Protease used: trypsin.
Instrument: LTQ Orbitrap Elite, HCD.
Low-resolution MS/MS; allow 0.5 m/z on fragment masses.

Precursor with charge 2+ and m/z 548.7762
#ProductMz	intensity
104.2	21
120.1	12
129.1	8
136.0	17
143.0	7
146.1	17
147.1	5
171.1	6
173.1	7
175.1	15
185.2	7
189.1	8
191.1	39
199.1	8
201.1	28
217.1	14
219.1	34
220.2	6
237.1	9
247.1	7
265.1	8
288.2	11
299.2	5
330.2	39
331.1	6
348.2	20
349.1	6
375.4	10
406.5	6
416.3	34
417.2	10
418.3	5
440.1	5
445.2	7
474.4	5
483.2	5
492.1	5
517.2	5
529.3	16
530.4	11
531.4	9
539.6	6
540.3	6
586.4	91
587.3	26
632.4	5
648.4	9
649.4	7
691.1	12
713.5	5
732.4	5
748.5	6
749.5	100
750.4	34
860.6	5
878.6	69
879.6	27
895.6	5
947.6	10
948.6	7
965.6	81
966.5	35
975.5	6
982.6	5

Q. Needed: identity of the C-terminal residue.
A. Arginine (R)

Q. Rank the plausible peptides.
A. MSEYGIQLR
Match confidence: near certain

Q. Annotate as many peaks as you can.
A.
175.1 → y1
288.2 → y2
416.3 → y3
529.3 → y4
265.1 → y4++
586.4 → y5
749.5 → y6
375.4 → y6++
878.6 → y7
965.6 → y8
219.1 → b2
348.2 → b3
732.4 → y6-NH3
860.6 → y7-H2O
947.6 → y8-H2O
201.1 → b2-H2O
330.2 → b3-H2O
191.1 → a2
136.0 → imm(Y)
417.2 → y3 isotope
587.3 → y5 isotope
750.4 → y6 isotope
879.6 → y7 isotope
966.5 → y8 isotope

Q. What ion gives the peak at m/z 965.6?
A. m/z 965.6 is identified as y8, representing the last 8 residues (SEYGIQLR), charge 1+.

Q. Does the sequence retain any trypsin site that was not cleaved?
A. It has none.